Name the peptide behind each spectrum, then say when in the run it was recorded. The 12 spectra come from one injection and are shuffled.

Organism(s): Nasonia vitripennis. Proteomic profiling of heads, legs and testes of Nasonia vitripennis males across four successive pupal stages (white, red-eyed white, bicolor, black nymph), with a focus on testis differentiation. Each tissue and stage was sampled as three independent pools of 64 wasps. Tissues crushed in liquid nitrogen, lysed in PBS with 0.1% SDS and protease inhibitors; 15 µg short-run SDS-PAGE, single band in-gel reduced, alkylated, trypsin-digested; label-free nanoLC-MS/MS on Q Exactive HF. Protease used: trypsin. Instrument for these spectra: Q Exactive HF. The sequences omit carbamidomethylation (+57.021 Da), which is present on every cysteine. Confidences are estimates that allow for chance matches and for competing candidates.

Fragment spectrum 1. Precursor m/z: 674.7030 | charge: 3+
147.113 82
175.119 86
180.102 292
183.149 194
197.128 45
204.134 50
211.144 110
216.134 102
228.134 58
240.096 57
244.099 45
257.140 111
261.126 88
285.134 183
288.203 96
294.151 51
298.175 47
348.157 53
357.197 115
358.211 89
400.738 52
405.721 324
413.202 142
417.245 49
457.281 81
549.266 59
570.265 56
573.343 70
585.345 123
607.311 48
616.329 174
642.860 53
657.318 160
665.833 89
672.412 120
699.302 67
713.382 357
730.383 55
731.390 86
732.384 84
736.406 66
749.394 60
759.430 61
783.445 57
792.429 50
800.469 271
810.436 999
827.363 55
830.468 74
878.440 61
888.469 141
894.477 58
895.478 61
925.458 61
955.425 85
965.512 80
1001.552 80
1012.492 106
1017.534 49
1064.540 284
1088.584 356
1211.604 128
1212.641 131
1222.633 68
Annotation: 147.113 = y1; 204.134 = y2; 616.329 = y6; 713.382 = y7; 357.197 = y7^2; 810.436 = y8; 405.721 = y8^2; 925.458 = y9; 1012.492 = y10; 1222.633 = y12; 216.134 = b2; 573.343 = b5; 672.412 = b6; 800.469 = b7; 400.738 = b7^2; 792.429 = y8-H2O; 895.478 = y17-NH3^2; 783.445 = b7-NH3; 183.149 = internal-PI-CO; 197.128 = internal-PV; 211.144 = internal-PI; 228.134 = internal-VQ; 298.175 = internal-PLS; 358.211 = internal-PIF; 413.202 = internal-PLSD; 457.281 = internal-PIFV; 607.311 = internal-PLSDPP
Candidate: SKPIFVQPLSDPPPVSEGK (confidence 0.99)
Apparently also in the isolation window: GHVFEEQQVAGTPM(ox)FVVK/3 at m/z 673.67, with 570.265 = b5; 736.406 = y6; 827.363 = b7; 894.477 = y8; 955.425 = b8; 965.512 = y9
Retention time: 55.4 min

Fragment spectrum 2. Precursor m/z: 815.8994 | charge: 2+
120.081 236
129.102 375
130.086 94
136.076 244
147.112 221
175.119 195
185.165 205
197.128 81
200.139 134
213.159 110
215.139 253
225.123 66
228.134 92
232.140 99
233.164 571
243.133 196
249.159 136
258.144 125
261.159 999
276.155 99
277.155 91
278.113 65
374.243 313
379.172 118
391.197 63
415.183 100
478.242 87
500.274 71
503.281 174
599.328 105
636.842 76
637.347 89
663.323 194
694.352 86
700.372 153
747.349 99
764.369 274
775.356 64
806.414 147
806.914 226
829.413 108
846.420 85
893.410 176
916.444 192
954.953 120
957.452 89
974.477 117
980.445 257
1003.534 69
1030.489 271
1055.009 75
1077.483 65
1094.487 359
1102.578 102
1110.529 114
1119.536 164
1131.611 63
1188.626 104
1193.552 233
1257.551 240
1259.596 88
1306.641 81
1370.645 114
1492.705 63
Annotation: 175.119 = y1; 232.140 = y2; 379.172 = y3; 478.242 = y4; 663.323 = y6; 764.369 = y7; 893.410 = y8; 980.445 = y9; 1094.487 = y10; 1257.551 = y11; 1370.645 = y12; 261.159 = b2; 374.243 = b3; 599.328 = y6-CH4SO; 700.372 = y7-CH4SO; 747.349 = y7-NH3; 829.413 = y8-CH4SO; 916.444 = y9-CH4SO; 1030.489 = y10-CH4SO; 1193.552 = y11-CH4SO; 1306.641 = y12-CH4SO; 233.164 = a2; 200.139 = internal-QV-CO; 228.134 = internal-QV; 249.159 = internal-LY-CO; 277.155 = internal-LY; 278.113 = internal-YN; 391.197 = internal-LYN; 120.081 = F immonium; 136.076 = Y immonium
Candidate: LFLYNSETGQVM(ox)GR (confidence 0.99)
Retention time: 58.7 min

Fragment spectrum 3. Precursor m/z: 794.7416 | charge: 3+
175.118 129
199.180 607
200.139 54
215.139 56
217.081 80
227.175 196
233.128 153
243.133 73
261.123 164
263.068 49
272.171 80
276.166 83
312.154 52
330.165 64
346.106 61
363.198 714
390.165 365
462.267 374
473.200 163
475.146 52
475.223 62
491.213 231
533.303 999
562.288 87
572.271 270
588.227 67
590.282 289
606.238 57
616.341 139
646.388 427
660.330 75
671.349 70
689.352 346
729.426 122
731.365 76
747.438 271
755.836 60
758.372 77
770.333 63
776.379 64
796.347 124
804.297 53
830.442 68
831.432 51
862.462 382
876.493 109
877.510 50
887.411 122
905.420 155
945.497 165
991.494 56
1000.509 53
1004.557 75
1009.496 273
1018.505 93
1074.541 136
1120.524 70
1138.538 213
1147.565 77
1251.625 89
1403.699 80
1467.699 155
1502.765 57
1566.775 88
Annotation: 175.118 = y1; 276.166 = y2; 363.198 = y3; 462.267 = y4; 533.303 = y5; 646.388 = y6; 747.438 = y7; 862.462 = y8; 1009.496 = y9; 1138.538 = y10; 1251.625 = y11; 1467.699 = y13; 1566.775 = y14; 227.175 = b2; 729.426 = y7-H2O; 945.497 = y9-CH4SO; 991.494 = y9-H2O; 1074.541 = y10-CH4SO; 1120.524 = y10-H2O; 1403.699 = y13-CH4SO; 1502.765 = y14-CH4SO; 199.180 = a2; 215.139 = internal-TI; 217.081 = internal-SE; 233.128 = internal-PY-CO; 243.133 = internal-EL; 261.123 = internal-PY; 263.068 = internal-M(ox)D; 312.154 = internal-ETV-H2O; 330.165 = internal-ETV; 390.165 = internal-PYE; 491.213 = internal-PYET; 590.282 = internal-PYETV; 689.352 = internal-PYETVV
Candidate: LIPYETVVSELEM(ox)DTIAVSTR (confidence 0.99)
Retention time: 89.2 min

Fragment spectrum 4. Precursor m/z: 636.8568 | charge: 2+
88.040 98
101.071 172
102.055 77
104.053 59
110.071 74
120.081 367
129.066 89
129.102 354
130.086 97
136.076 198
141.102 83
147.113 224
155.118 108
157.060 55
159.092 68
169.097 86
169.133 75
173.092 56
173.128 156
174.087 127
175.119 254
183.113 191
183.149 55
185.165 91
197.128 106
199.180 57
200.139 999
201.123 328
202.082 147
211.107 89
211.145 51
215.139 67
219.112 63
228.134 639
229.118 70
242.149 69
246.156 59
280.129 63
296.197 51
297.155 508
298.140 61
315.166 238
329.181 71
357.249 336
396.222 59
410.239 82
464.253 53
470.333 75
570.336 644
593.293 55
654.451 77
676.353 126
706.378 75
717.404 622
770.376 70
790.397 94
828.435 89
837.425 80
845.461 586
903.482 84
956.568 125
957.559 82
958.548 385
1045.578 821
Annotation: 175.119 = y1; 246.156 = y2; 570.336 = y5; 717.404 = y6; 845.461 = y7; 958.548 = y8; 1045.578 = y9; 228.134 = b2; 315.166 = b3; 828.435 = y7-NH3; 211.107 = b2-NH3; 297.155 = b3-H2O; 298.140 = b3-NH3; 410.239 = b4-H2O; 200.139 = a2; 173.128 = internal-LS-CO; 183.113 = internal-LS-H2O; 201.123 = internal-LS; 242.149 = internal-LQ; 329.181 = internal-SLQ; 396.222 = internal-PNLA; 101.071 = Q immonium; 120.081 = F immonium
Candidate: NLSLQFPNLAR (confidence 0.99)
Retention time: 75.8 min

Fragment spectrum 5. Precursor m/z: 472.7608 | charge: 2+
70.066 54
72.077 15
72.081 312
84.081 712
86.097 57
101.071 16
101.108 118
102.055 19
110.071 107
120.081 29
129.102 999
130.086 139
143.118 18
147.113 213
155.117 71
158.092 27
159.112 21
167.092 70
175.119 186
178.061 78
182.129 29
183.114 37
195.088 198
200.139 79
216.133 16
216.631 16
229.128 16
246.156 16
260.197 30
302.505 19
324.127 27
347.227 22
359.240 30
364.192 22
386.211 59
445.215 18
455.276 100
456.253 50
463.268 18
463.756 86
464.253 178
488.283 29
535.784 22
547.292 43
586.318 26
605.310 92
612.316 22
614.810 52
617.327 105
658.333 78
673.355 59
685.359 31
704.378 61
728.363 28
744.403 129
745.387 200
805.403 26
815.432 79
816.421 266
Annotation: 175.119 = y1; 246.156 = y2; 359.240 = y3; 488.283 = y4; 617.327 = y5; 745.387 = y6; 816.421 = y7; 200.139 = b2; 229.128 = b4^2; 158.092 = y1-NH3; 728.363 = y6-NH3; 364.192 = y6-H2O^2; 182.129 = b2-H2O; 183.114 = b2-NH3; 101.108 = a1; 463.756 = p-H2O^2; 464.253 = p-NH3^2; 84.081 = K-NH3 immonium; 86.097 = L/I immonium; 101.071 = Q immonium; 102.055 = E immonium
Candidate: KAQEELAR (confidence 0.99)
Retention time: 9.6 min

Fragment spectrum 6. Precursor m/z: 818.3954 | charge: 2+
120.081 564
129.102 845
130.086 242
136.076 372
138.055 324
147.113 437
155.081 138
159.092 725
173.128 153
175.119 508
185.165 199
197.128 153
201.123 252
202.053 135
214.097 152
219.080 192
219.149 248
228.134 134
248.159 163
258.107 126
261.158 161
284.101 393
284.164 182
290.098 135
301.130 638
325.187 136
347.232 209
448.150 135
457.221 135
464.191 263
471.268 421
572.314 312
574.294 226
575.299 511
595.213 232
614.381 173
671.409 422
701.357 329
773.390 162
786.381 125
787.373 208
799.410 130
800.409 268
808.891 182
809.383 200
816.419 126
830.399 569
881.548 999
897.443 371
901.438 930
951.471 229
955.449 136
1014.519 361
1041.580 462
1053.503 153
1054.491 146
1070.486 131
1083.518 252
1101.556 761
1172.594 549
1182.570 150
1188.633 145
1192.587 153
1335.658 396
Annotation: 175.119 = y1; 471.268 = y4; 572.314 = y5; 701.357 = y6; 830.399 = y7; 901.438 = y8; 1014.519 = y9; 1101.556 = y10; 1172.594 = y11; 1335.658 = y12; 301.130 = b2; 464.191 = b3; 284.101 = b2-NH3; 809.383 = p-H2O^2; 136.076 = Y immonium; 159.092 = W immonium
Candidate: WNYASLAEETPAQR (confidence 0.99)
Apparently also in the isolation window: AM(ox)DNFCPLGPAVVTK/2 at m/z 818.39, with 147.113 = y1; 219.080 = b2; 248.159 = y2; 448.150 = b4; 671.409 = y7; 881.548 = y9; 1041.580 = y10
Retention time: 61.2 min

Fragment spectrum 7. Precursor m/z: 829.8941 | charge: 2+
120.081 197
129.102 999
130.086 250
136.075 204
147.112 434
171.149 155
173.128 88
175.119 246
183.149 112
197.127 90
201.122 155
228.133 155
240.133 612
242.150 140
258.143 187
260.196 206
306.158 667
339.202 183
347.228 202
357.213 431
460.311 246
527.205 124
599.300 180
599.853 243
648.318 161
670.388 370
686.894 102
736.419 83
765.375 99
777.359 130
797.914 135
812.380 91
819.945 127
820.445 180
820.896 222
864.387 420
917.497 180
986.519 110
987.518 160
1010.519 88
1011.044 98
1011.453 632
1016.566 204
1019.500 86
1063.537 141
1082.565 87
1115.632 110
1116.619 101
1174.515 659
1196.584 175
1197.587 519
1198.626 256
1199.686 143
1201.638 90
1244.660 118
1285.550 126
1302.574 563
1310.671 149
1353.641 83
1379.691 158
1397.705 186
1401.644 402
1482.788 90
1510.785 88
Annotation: 175.119 = y1; 306.158 = y2; 648.318 = y5; 777.359 = y6; 864.387 = y7; 1011.453 = y8; 1174.515 = y9; 1302.574 = y10; 1401.644 = y11; 765.375 = y12^2; 258.143 = b2; 357.213 = b3; 1353.641 = b11; 1285.550 = y10-NH3; 240.133 = b2-H2O; 339.202 = b3-H2O; 820.896 = p-H2O^2; 228.133 = internal-VQ; 120.081 = F immonium; 136.075 = Y immonium
Candidate: EKVQYFSELNDMR (confidence 0.99)
Apparently also in the isolation window: ALRDTLPNEADLSIK/2 at m/z 828.45, with 147.112 = y1; 260.196 = y2; 347.228 = y3; 460.311 = y4; 670.388 = b6; 986.519 = y9; 1010.519 = b9; 1196.584 = b11
Retention time: 54.7 min

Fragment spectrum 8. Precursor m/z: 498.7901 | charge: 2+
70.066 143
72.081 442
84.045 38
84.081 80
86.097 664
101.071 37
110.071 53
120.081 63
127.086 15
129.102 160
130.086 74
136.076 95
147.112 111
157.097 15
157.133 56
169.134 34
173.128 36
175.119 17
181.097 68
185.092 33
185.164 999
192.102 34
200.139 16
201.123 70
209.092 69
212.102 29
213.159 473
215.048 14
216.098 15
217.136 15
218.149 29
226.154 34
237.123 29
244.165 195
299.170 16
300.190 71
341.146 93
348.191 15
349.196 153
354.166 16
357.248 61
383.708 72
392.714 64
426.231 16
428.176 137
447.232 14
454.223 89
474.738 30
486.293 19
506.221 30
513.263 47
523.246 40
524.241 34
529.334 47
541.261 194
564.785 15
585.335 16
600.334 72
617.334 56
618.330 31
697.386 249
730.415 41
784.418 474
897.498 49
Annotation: 147.112 = y1; 244.165 = y2; 357.248 = y3; 486.293 = y4; 600.334 = y5; 697.386 = y6; 349.196 = y6^2; 784.418 = y7; 392.714 = y7^2; 897.498 = y8; 213.159 = b2; 300.190 = b3; 129.102 = y1-H2O; 130.086 = y1-NH3; 226.154 = y2-H2O; 383.708 = y7-H2O^2; 185.164 = a2; 157.097 = internal-SP-CO; 173.128 = internal-LS-CO; 185.092 = internal-SP; 201.123 = internal-LS; 212.102 = internal-PN; 341.146 = internal-PNE; 428.176 = internal-SPNE; 70.066 = P immonium; 72.081 = V immonium; 84.045 = E-H2O immonium; 84.081 = K-NH3 immonium; 86.097 = L/I immonium
Candidate: VLSPNELPK (confidence 0.99)
Retention time: 40.1 min

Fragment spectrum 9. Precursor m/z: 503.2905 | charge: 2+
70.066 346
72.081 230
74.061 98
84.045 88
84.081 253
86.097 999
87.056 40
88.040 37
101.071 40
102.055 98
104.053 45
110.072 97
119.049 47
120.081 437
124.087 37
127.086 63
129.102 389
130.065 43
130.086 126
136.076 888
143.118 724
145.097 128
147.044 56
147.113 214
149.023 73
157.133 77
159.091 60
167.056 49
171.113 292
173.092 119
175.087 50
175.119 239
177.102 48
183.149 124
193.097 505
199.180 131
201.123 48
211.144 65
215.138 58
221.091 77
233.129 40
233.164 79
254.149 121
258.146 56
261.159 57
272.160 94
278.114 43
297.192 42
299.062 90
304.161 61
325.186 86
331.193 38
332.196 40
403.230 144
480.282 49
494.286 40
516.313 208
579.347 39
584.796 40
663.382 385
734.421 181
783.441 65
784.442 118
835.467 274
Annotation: 175.119 = y1; 304.161 = y2; 403.230 = y3; 516.313 = y4; 663.382 = y5; 332.196 = y5^2; 734.421 = y6; 835.467 = y7; 171.113 = b2; 272.160 = b3; 254.149 = b3-H2O; 325.186 = b4-H2O; 143.118 = a2; 494.286 = p-H2O^2; 145.097 = internal-TA-CO; 173.092 = internal-TA; 215.138 = internal-IT; 233.164 = internal-FL-CO; 261.159 = internal-FL; 72.081 = V immonium; 74.061 = T immonium; 84.045 = E-H2O immonium; 86.097 = L/I immonium; 102.055 = E immonium; 120.081 = F immonium
Candidate: GITAFLVER (confidence 0.99)
Retention time: 66.6 min

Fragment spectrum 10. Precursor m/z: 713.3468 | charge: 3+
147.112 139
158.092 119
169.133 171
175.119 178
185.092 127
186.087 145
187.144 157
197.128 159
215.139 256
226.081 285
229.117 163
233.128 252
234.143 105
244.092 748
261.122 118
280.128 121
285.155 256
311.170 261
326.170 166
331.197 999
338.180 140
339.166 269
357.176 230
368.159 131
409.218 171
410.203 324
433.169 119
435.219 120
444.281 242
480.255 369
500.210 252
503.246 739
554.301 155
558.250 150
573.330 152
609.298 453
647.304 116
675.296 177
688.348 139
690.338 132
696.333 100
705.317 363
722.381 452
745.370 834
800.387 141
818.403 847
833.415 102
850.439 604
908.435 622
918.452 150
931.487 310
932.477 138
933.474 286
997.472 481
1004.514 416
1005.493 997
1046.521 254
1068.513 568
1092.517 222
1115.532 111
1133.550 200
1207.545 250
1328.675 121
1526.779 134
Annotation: 147.112 = y1; 234.143 = y2; 331.197 = y3; 444.281 = y4; 573.330 = y5; 688.348 = y6; 745.370 = y7; 908.435 = y8; 1005.493 = y9; 503.246 = y9^2; 1092.517 = y10; 1207.545 = y11; 244.092 = b3; 558.250 = b6; 705.317 = b7; 818.403 = b8; 931.487 = b9; 1046.521 = b10; 1133.550 = b11; 226.081 = b3-H2O; 800.387 = b8-H2O; 1115.532 = b11-H2O; 185.092 = internal-SP; 229.117 = internal-LD; 233.128 = internal-PY-CO; 261.122 = internal-PY; 433.169 = internal-PYGD; 675.296 = internal-PYGDEL
Candidate: GADGKEFLLDSPYGDELPSK (confidence 0.99)
Retention time: 66.9 min

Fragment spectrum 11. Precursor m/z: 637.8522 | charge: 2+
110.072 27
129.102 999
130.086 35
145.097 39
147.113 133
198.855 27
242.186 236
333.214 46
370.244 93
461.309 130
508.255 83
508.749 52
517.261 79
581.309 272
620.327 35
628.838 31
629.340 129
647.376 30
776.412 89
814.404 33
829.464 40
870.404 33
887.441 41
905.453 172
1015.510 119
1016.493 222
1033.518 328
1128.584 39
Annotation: 147.113 = y1; 333.214 = y3; 461.309 = y4; 647.376 = y6; 776.412 = y7; 905.453 = y8; 1033.518 = y9; 517.261 = y9^2; 581.309 = y10^2; 242.186 = b2; 370.244 = b3; 814.404 = b7; 1128.584 = b10; 129.102 = y1-H2O; 130.086 = y1-NH3; 887.441 = y8-H2O; 1015.510 = y9-H2O; 1016.493 = y9-NH3; 508.255 = y9-H2O^2; 508.749 = y9-NH3^2; 628.838 = p-H2O^2; 629.340 = p-NH3^2
Candidate: LKQEEADKSVK (confidence 0.99)
Retention time: 7.5 min

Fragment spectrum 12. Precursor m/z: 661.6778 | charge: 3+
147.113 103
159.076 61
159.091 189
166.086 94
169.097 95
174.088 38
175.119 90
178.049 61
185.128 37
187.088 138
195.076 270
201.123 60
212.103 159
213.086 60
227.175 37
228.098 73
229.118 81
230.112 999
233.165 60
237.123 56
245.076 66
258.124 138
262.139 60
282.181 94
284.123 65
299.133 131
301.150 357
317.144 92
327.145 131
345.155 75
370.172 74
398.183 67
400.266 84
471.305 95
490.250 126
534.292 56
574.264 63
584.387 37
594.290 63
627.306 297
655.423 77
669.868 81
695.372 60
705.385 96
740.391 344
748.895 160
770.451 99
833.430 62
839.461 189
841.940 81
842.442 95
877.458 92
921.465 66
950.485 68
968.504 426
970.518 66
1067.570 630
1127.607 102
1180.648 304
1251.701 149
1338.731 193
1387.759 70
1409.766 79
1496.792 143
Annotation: 147.113 = y1; 262.139 = y2; 490.250 = y4; 627.306 = y5; 740.391 = y6; 839.461 = y7; 968.504 = y8; 1067.570 = y9; 534.292 = y9^2; 1180.648 = y10; 1251.701 = y11; 1338.731 = y12; 669.868 = y12^2; 1409.766 = y13; 705.385 = y13^2; 1496.792 = y14; 748.895 = y14^2; 841.940 = y15^2; 877.458 = y16^2; 230.112 = b2; 301.150 = b3; 574.264 = b5; 950.485 = y8-H2O; 833.430 = y15-NH3^2; 212.103 = b2-H2O; 213.086 = b2-NH3; 284.123 = b3-NH3; 159.076 = internal-SA; 185.128 = internal-AI; 201.123 = internal-VE-CO; 229.118 = internal-VE; 258.124 = internal-AW; 317.144 = internal-SASA; 327.145 = internal-AWS-H2O; 345.155 = internal-AWS; 159.091 = W immonium; 842.442 = y15^2 M+1
Candidate: TQAWSASAIVEVLHDLDK (confidence 0.99)
Apparently also in the isolation window: NSPAIIFIDELDAIAPKR/3 at m/z 661.70, with 175.119 = y1; 299.133 = b3; 370.172 = b4; 400.266 = y3; 471.305 = y4; 584.387 = y5; 655.423 = y6; 770.451 = y7; 1127.607 = y10; 1387.759 = y12
Retention time: 85.6 min